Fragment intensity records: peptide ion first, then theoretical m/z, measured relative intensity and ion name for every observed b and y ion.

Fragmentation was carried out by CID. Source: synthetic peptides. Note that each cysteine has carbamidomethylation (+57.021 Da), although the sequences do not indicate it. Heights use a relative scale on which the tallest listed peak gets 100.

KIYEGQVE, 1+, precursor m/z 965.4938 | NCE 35
<peaks>
405.2496(2) "b(3)"
432.2089(2) "y(4)"
534.2922(14) "b(4)"
561.2515(3) "y(5)"
591.3137(7) "b(5)"
719.3723(27) "b(6)"
724.3148(15) "y(6)"
818.4407(100) "b(7)"
837.3989(4) "y(7)"
</peaks>

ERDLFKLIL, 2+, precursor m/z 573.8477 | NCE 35
<peaks>
245.1860(9) "y(2)"
286.1510(2) "b(2)"
358.2700(2) "y(3)"
395.2163(3) "b(6) 2+"
401.1779(5) "b(3)"
451.7584(51) "b(7) 2+"
486.3650(5) "y(4)"
508.3004(100) "b(8) 2+"
509.3264(16) "y(8) 2+"
514.2620(5) "b(4)"
633.4334(1) "y(5)"
661.3304(23) "b(5)"
746.5175(2) "y(6)"
789.4254(29) "b(6)"
861.5444(1) "y(7)"
902.5094(20) "b(7)"
1015.5935(1) "b(8)"
</peaks>

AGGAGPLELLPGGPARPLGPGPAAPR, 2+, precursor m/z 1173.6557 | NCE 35
<peaks>
511.2987(7) "y(5)"
524.2827(2) "b(7)"
568.3202(2) "y(6)"
628.8647(2) "y(13) 2+"
653.3253(3) "b(8)"
657.3755(5) "y(14) 2+"
665.3729(14) "y(7)"
722.3944(17) "y(8)"
734.4126(31) "y(16) 2+"
766.4094(7) "b(9)"
790.9547(8) "y(17) 2+"
835.4785(3) "y(9)"
847.4966(100) "y(18) 2+"
879.4935(8) "b(10)"
912.0179(7) "y(19) 2+"
932.5312(68) "y(10)"
968.5600(3) "y(20) 2+"
1017.0864(12) "y(21) 2+"
1038.0735(3) "b(24) 2+"
1045.5970(22) "y(22) 2+"
1081.1156(8) "y(23) 2+"
1086.5999(3) "b(25) 2+"
1088.6323(5) "y(11)"
1090.5891(3) "b(13)"
1109.6263(47) "y(24) 2+"
1138.1371(2) "y(25) 2+"
1256.7222(5) "y(13)"
1258.6790(2) "b(15)"
1313.7437(7) "y(14)"
1370.7651(3) "y(15)"
1414.7802(24) "b(16)"
1467.8179(19) "y(16)"
1580.9020(3) "y(17)"
1624.9170(7) "b(18)"
1681.9385(8) "b(19)"
1836.0127(5) "b(21)"
</peaks>

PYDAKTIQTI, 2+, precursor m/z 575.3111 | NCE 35
<peaks>
233.1496(75) "y(2)"
261.1234(27) "b(2)"
361.2082(9) "y(3)"
376.1503(35) "b(3)"
395.2107(1) "b(7) 2+"
445.2531(6) "y(8) 2+"
447.1874(30) "b(4)"
459.2400(12) "b(8) 2+"
474.2922(5) "y(4)"
509.7638(55) "b(9) 2+"
676.3301(8) "b(6)"
703.4349(17) "y(6)"
774.4720(25) "y(7)"
789.4141(25) "b(7)"
889.4989(100) "y(8)"
917.4727(59) "b(8)"
1018.5204(7) "b(9)"
1052.5623(17) "y(9)"
</peaks>

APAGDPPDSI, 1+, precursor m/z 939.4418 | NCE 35
<peaks>
412.1827(2) "b(5)"
431.2137(13) "y(4)"
509.2354(43) "b(6)"
721.3151(12) "b(8)"
771.3519(100) "y(8)"
808.3472(7) "b(9)"
</peaks>

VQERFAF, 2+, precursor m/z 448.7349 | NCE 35
<peaks>
166.0863(26) "y(1)"
228.1343(32) "b(2)"
237.1234(6) "y(2)"
357.1768(13) "b(3)"
366.1954(30) "b(6) 2+"
384.1918(4) "y(3)"
399.2007(19) "y(6) 2+"
513.2780(5) "b(4)"
540.2929(9) "y(4)"
660.3464(11) "b(5)"
669.3355(100) "y(5)"
731.3835(56) "b(6)"
797.3940(8) "y(6)"
</peaks>